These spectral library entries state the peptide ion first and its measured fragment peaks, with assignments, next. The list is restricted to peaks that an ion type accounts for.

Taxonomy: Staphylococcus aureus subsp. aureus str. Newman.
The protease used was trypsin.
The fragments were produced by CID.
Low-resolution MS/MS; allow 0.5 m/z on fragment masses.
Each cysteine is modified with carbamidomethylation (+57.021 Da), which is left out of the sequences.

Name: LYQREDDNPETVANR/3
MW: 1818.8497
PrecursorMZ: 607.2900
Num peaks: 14
360.3 37 y3
393.8 100 y7(2+)
459.3 35 y4
517.9 27 b8(2+)
560.4 80 y5
681.5 32 b11(2+)
689.4 20 y6
722.0 31 b12-H2O(2+)
731.0 11 b12(2+)
768.4 16 y7-H2O
772.4 27 y13(2+)
786.5 38 y7
1034.6 61 b8
1035.6 13 b8 iso1
Reliability: secure

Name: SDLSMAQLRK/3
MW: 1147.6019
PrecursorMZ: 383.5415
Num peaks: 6
203.0 10 b2
316.2 3 b3
374.1 26 y6(2+)
417.3 30 y7(2+)
473.9 100 y8(2+)
531.3 13 y9(2+)
Reliability: secure

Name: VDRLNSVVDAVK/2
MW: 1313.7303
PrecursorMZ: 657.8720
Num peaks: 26
246.2 5 y2
317.2 18 y3
432.3 13 y4
500.0 27 b9(2+)
531.4 7 y5
535.3 14 b10(2+)
551.0 100 y10(2+)
598.4 6 b5
649.0 49 p-H2O(2+)
685.5 6 b6
784.6 30 b7
785.6 9 b7 iso1
831.5 8 y8
855.6 7 a8
883.6 26 b8
884.6 7 b8 iso1
944.7 8 y9
970.6 6 a9
980.6 7 b9-H2O
998.6 79 b9
999.6 29 b9 iso1
1069.7 51 b10
1070.6 20 b10 iso1
1140.8 7 a11
1168.8 61 b11
1169.7 24 b11 iso1
Reliability: secure